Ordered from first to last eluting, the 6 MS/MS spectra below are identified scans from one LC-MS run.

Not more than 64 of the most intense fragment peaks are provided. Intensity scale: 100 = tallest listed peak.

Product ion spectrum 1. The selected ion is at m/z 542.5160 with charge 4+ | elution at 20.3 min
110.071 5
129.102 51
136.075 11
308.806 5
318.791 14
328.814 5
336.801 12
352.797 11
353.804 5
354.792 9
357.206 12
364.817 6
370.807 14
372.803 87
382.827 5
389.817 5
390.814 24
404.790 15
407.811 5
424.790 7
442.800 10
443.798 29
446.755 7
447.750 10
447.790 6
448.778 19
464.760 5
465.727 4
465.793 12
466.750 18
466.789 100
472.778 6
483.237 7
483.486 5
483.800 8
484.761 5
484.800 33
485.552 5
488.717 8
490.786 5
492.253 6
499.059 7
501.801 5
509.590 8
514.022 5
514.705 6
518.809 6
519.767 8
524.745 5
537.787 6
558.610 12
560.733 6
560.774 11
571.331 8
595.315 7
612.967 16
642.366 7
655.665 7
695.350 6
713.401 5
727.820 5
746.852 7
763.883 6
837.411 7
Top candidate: SDKYFHARGNYDAAKRGPGG
Estimated probability: 0.90
Modified residues: none
Matched intensity: 15%
Annotation:
110.071,H immonium
136.075,Y immonium
357.206,y8++
485.552,b12+++
509.590,y15+++
558.610,y16+++
571.331,y6
612.967,y17+++
642.366,y7
655.665,y18+++
695.350,y14++
713.401,y8
727.820,b12++
763.883,y15++
837.411,y16++

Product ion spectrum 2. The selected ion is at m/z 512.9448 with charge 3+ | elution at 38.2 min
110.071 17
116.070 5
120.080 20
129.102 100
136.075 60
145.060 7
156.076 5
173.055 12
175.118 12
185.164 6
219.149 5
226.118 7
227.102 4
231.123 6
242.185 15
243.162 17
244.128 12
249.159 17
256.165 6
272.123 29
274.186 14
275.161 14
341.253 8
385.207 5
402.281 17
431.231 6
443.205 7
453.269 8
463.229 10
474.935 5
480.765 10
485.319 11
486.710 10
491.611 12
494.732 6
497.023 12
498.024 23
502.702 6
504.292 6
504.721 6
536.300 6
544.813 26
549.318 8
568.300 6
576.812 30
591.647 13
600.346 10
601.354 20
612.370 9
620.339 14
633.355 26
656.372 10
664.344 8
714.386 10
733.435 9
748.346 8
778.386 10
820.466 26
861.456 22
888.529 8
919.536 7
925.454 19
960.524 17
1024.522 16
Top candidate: DGVIKVFNDM(+15.99)KVR
Estimated probability: 0.99
Modified residues: oxidation on M10
Matched intensity: 50%
Annotation:
120.080,F immonium
145.060,a2
173.055,b2
175.118,y1
243.162,y4-CH4SO++
244.128,a3
272.123,b3
274.186,y2
275.161,y4++
341.253,int(VIK)
385.207,b4
402.281,y3
431.231,y7-CH4SO++
463.229,y7++
485.319,y4-CH4SO
491.611,p-CH4SO+++
544.813,y9-CH4SO++
549.318,y4
568.300,y9-NH3++
576.812,y9++
600.346,y5-CH4SO
601.354,y10-CH4SO++
612.370,b6
633.355,y10++
664.344,y5
714.386,y6-CH4SO
778.386,y6
861.456,y7-CH4SO
925.454,y7
960.524,y8-CH4SO
1024.522,y8
Another precursor seems to contribute: KGGYTLVSGYPKRL (3+), giving b6 620.339, y6 733.435, y7 820.466, y8 919.536

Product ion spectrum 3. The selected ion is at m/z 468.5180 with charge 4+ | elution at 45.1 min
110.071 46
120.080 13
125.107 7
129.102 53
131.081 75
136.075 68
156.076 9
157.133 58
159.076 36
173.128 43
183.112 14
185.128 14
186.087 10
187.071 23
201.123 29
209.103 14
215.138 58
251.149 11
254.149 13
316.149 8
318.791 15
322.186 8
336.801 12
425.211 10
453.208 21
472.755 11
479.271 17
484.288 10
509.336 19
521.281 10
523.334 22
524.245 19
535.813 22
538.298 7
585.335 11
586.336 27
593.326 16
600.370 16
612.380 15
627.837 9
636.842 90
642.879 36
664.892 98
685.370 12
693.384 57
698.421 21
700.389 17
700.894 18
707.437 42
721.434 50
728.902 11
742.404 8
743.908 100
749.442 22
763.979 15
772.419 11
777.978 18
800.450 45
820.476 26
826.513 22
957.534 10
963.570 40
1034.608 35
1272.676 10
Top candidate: LSALSDLHAHKLRVDPV
Estimated probability: 0.99
Modified residues: none
Matched intensity: 35%
Annotation:
110.071,H immonium
173.128,a2
183.112,b2-H2O
201.123,b2
215.138,y2
254.149,b3-H2O
316.149,int(LSD)
322.186,int(LHA)
453.208,int(SDLH)
484.288,int(LRVD)
585.335,y5
586.336,y10++
642.879,y11++
698.421,y6
700.389,b7
743.908,y13++
800.450,y14++
826.513,y7
963.570,y8
1034.608,y9

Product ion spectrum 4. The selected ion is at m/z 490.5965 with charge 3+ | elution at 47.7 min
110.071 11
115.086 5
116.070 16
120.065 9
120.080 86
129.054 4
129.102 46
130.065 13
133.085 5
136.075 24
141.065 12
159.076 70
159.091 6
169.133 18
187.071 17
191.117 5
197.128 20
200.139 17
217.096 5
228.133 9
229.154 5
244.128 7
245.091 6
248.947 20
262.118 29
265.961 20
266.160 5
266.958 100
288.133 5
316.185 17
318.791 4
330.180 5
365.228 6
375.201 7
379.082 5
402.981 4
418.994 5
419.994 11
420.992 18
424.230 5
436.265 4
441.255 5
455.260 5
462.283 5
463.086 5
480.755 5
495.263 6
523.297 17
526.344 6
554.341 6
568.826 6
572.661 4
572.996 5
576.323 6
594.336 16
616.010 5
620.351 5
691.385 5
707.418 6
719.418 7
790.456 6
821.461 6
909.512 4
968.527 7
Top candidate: DAFNLASAHKVPVT
Estimated probability: 0.90
Modified residues: none
Matched intensity: 30%
Annotation:
110.071,H immonium
120.065,y1
120.080,F immonium
159.076,a2
187.071,b2
316.185,y3
365.228,int(HKV)
375.201,int(FNL)
424.230,int(SAHK)
436.265,int(AHKV)
455.260,y9++
462.283,int(HKVP)
568.826,y11++
909.512,y9

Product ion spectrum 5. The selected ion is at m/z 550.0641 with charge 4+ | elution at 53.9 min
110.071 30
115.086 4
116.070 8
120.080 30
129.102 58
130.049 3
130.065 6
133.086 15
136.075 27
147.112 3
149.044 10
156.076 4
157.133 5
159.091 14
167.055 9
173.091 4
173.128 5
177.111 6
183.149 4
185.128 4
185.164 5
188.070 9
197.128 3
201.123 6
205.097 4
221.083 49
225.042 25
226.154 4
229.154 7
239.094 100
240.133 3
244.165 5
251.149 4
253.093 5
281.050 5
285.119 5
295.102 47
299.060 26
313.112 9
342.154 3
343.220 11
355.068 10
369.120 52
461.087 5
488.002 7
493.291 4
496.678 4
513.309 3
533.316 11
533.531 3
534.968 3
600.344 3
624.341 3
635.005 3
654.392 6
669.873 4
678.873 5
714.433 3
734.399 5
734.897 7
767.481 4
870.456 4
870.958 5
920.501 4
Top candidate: RKVESLQEEIAFLKKLHE
Estimated probability: 0.90
Modified residues: none
Matched intensity: 15%
Annotation:
110.071,H immonium
120.080,F immonium
130.049,y1-H2O
285.119,y2
493.291,y8++
513.309,b4
600.344,b5
654.392,y5
669.873,y11-H2O++
678.873,y11++
734.399,y12-NH3++
734.897,y12-NH3++ 13C
767.481,y6

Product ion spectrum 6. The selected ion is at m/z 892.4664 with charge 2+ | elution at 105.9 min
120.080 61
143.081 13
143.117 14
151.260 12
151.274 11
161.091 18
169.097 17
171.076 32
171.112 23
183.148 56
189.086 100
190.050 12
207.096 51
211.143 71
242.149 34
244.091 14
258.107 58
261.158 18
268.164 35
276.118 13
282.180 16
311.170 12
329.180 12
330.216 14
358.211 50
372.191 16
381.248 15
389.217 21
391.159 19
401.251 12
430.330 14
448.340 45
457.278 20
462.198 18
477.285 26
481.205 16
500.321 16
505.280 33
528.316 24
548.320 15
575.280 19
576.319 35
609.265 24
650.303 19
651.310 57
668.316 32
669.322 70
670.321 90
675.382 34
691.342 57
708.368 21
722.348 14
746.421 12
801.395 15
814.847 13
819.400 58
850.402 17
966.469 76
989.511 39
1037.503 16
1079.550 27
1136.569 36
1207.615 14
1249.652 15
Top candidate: VAPLFFADQFLQLSTS
Estimated probability: 0.99
Modified residues: none
Matched intensity: 41%
Annotation:
120.080,F immonium
143.117,a2
171.112,b2
189.086,y2-H2O
207.096,y2
268.164,b3
276.118,y3-H2O
282.180,int(APL)
311.170,int(QLS-H2O)
329.180,int(QLS)
358.211,int(PLF)
381.248,b4
389.217,int(QFL)
391.159,int(DQF)
462.198,int(FADQ)
481.205,int(FFAD)
500.321,a5
505.280,int(PLFF)
528.316,b5
576.319,int(PLFFA)
675.382,b6
691.342,int(PLFFAD)
746.421,b7
989.511,b9
1136.569,b10
1249.652,b11

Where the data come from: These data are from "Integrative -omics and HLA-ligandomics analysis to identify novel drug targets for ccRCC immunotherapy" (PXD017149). Sample origin: Homo sapiens. Experimental condition: material: tumor tissue; clinical group: clear cell renal cell carcinoma; extract: HLA class II peptides (Tü39 and L243 immunoprecipitation). No protease step here; the peptides were measured undigested. Instrument = LTQ Orbitrap; fragmentation = HCD.